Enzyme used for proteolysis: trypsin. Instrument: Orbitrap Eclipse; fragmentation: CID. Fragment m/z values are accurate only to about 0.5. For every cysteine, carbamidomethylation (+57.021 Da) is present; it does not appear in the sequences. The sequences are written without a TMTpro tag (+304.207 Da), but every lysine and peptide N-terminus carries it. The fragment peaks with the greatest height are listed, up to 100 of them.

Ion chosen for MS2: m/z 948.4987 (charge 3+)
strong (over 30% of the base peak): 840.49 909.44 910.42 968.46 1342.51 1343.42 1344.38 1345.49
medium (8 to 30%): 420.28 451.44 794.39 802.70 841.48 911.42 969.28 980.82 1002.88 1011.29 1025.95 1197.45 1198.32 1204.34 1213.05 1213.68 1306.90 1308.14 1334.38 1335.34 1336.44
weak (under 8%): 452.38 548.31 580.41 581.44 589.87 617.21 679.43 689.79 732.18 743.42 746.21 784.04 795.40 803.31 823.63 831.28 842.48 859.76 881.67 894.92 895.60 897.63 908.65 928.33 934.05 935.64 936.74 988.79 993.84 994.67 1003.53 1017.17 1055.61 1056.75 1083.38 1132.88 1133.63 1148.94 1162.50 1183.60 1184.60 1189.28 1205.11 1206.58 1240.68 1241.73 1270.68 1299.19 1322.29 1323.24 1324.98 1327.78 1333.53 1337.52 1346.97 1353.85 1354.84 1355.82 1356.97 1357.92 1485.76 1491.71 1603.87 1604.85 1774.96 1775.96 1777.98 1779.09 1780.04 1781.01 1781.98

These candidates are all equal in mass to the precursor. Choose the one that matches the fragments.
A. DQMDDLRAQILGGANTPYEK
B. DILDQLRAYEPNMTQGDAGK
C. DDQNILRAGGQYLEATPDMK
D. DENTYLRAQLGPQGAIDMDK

Choose A, DQMDDLRAQILGGANTPYEK. Ion matches (b and y): 30 for A, 8 for B, 12 for C and 6 for D.

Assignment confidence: 0.99
Labelled peaks: 909.44 = b5; 968.46 = y15++; 840.49 = y4; 910.42 = b5 isotope; 1025.95 = y16++; 1002.88 = b16++; 841.48 = y4 isotope; 1197.45 = b19++; 794.39 = b4; 451.44 = y1; 1213.05 = y19++; 420.28 = b1; 802.70 = b11++; 1240.68 = y9; 1183.60 = y8; 580.41 = y2; 795.40 = b4 isotope; 1184.60 = y8 isotope; 1241.73 = y9 isotope; 1055.61 = y6; 1353.85 = y10; 743.42 = y3; 1056.75 = y6 isotope; 1354.84 = y10 isotope; 548.31 = b2; 1603.87 = b11; 581.44 = y2 isotope; 1604.85 = b11 isotope; 589.87 = b7++; 452.38 = y1 isotope; 679.43 = b3